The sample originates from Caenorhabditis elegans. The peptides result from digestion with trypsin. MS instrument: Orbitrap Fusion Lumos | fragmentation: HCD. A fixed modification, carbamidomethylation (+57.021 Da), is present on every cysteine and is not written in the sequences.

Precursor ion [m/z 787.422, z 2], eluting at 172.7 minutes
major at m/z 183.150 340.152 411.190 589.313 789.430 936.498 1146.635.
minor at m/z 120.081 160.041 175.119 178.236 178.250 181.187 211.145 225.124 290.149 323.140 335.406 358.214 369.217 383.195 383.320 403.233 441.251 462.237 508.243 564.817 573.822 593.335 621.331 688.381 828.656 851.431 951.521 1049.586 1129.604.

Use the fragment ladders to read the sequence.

Charge 2+ and m/z 787.422 put the neutral mass of the precursor at 1572.829 Da.

y series, C-terminal residue first, counted from water plus a proton (19.018):
y1 175.119: +156.101 = R
y2 290.149: +115.030 = D
y3 403.233: +113.084 = L/I
y4 589.313: +186.080 = W
y5 688.381: +99.068 = V
y6 789.430: +101.049 = T
y7 936.498: +147.068 = F
y8 1049.586: +113.088 = L/I
y9 1146.635: +97.049 = P
The last y ion falls 427.20 short of MH+, which corresponds to an unresolved gap

Sequence with mass gaps: [gap 427.20]PLFTVWLDR. Each L may be isoleucine.

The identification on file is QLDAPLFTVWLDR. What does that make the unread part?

The gap of 427.20 is QLDA, calculated 427.207.
Total: 1572.830 Da calculated, 1572.829 Da from the precursor.

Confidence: 0.99
Matched peaks: 120.081 immonium F; 175.119 y1; 183.150 int. PL-CO; 211.145 int. PL; 225.124 b2-NH3; 290.149 y2; 340.152 b3-NH3; 358.214 int. PLF; 403.233 y3; 411.190 b4-NH3; 508.243 b5-NH3; 564.817 y9-H2O^2; 573.822 y9^2; 589.313 y4; 621.331 b6-NH3; 688.381 y5; 789.430 y6; 936.498 y7; 1049.586 y8; 1129.604 y9-NH3; 1146.635 y9